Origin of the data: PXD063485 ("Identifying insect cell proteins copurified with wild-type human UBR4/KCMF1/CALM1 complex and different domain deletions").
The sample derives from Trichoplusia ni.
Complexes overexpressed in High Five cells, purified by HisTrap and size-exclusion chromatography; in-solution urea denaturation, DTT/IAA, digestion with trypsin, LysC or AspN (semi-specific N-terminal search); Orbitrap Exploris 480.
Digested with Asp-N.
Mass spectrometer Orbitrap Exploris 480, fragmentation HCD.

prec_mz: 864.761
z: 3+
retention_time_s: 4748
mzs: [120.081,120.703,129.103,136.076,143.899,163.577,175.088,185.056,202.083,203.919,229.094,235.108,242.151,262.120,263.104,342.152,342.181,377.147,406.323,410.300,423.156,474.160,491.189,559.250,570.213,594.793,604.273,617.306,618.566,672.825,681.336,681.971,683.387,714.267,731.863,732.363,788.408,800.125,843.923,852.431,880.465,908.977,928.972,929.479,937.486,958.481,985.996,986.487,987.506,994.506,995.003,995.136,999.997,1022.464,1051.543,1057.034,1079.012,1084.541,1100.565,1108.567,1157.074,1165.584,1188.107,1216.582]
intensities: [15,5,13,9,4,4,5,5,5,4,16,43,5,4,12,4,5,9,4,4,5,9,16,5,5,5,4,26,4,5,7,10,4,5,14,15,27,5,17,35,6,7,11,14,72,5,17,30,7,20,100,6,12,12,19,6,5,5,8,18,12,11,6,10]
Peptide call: DFNNIN(deam)GLQLTQPATQGGYGGRRN, probability 90%
Modifications: deamidation on N6
Theoretical neutral mass: 2591.2477 Da
Intensity explained: 75%
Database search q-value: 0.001
From protein: Small ribosomal subunit protein eS17 (LOC113506555, A0A7E5WY31)
Protein's organism: Trichoplusia ni
Order not shown by the fragments: D1-F2, P13-N24
Fragment assignments:
120.081 Imm-F
136.076 Imm-Y
229.094 int NN
235.108 a2
242.151 int LQ
262.120 int FN
263.104 b2
342.181 int NNI
377.147 b3
474.160 b4-NH3
491.189 b4
604.273 b5
617.306 y12++
672.825 y13-NH3++
681.336 y13++
731.863 y14++
732.363 y14++ iso1
788.408 y15++
843.923 y16-NH3++
852.431 y16++
908.977 y17++
928.972 y18-NH3++
929.479 y18-NH3++ iso1
937.486 y18++
985.996 y19-H2O++
986.487 y19-NH3++
995.003 y19++
1051.543 y20++
1108.567 y21++
1157.074 y22-NH3++
1165.584 y22++
1216.582 y12-NH3